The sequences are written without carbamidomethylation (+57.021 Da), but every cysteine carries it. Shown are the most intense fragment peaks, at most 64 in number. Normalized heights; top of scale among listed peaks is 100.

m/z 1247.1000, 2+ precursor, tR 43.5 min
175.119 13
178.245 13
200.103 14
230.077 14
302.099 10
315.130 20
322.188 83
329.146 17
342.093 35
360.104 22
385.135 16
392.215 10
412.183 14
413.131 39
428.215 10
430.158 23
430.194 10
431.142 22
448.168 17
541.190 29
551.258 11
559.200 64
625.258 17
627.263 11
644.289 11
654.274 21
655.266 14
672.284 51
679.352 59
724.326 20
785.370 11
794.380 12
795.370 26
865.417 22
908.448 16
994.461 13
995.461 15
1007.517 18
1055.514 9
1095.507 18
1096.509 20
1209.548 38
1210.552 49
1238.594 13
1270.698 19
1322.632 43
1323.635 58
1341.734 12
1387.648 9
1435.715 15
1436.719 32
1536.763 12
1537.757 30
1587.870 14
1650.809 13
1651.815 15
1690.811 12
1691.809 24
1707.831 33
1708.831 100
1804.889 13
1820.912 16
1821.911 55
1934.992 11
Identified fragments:
y1 +R 175.12
y2 +F 322.19
y4 +ND 551.26
y5 +K 679.35
y6 +D 794.38
y7 +A 865.42
y8 +E 994.46
y9 +T 1095.51
y10 +N 1209.55
y11 +I 1322.63
y12 +I 1435.72
y13 +T 1536.76
y14 +N 1650.81
y15 +G 1707.83
y16 +I 1820.91
b3 +EDD 360.10
b4 +A 431.14
b5 +Q 559.20
b6 +I 672.28
b7 +I 785.37
y15-NH3 1690.81
b3-H2O 342.09
b4-H2O 413.13
b5-H2O 541.19
b6-H2O 654.27
a6 644.29
int(AQ) 200.10
int(ND) 230.08
int(DDA) 302.10
int(DAQ) 315.13
int(DAQI) 428.22
int(DDAQ) 430.16
y8 isotope 995.46
y9 isotope 1096.51
y10 isotope 1210.55
y11 isotope 1323.64
y12 isotope 1436.72
y13 isotope 1537.76
y14 isotope 1651.82
y15-NH3 isotope 1691.81
y15 isotope 1708.83
y16 isotope 1821.91
Peptide candidates:
  EDDAQIIGNTIINTEADKNDFR picked at isotope +1, probability 0.90
Mods: none | Formula: C104H166N30O41 | Bonds covered: 18 of 21 | Stretches of unproven order: E1-D3, N19-D20

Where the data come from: The sample was sourced from Prevotella intermedia ATCC 25611 = DSM 20706. The sample: strain: ATCC 25611. Cleaved with trypsin. Spectra from Orbitrap Fusion Lumos.